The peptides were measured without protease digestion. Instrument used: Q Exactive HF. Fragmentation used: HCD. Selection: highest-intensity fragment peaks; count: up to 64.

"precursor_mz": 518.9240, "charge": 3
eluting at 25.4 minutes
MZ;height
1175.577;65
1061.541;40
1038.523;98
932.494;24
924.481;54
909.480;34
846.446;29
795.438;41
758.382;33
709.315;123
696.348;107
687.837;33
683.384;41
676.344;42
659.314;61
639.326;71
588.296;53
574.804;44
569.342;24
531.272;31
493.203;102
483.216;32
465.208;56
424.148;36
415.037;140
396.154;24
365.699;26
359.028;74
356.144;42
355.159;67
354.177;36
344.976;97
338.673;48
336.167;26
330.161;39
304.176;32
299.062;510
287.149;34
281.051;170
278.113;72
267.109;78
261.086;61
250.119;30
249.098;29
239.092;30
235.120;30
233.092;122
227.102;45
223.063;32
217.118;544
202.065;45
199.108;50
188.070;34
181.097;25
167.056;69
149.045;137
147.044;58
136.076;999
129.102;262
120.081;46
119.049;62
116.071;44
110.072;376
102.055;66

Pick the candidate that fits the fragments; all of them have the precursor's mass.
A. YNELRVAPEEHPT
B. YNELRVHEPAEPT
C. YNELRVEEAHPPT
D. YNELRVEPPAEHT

Selected: A, YNELRVAPEEHPT. Counting the matched b and y ions gives 12 for A, 7 for B, 7 for C and 6 for D.

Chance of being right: 99%
Ion assignments:
y2 217.118
y3 354.177
y4 483.216
y6 709.315
y6 2+ 355.159
y10 2+ 574.804
y11 2+ 639.326
y12 2+ 696.348
b2 278.113
b5 676.344
b5 2+ 338.673
b7 846.446
y1-H2O 102.055
y2-H2O 199.108
y3-H2O 336.167
y4-H2O 465.208
y12-NH3 2+ 687.837
b2-NH3 261.086
b5-NH3 659.314
b5-NH3 2+ 330.161
b6-NH3 758.382
a2 250.119
PE internal 227.102
HP internal 235.120
EH-H2O internal 249.098
EH internal 267.109
PEE internal 356.144
EEH internal 396.154
PEEH internal 493.203
imm(H) 110.072
imm(Y) 136.076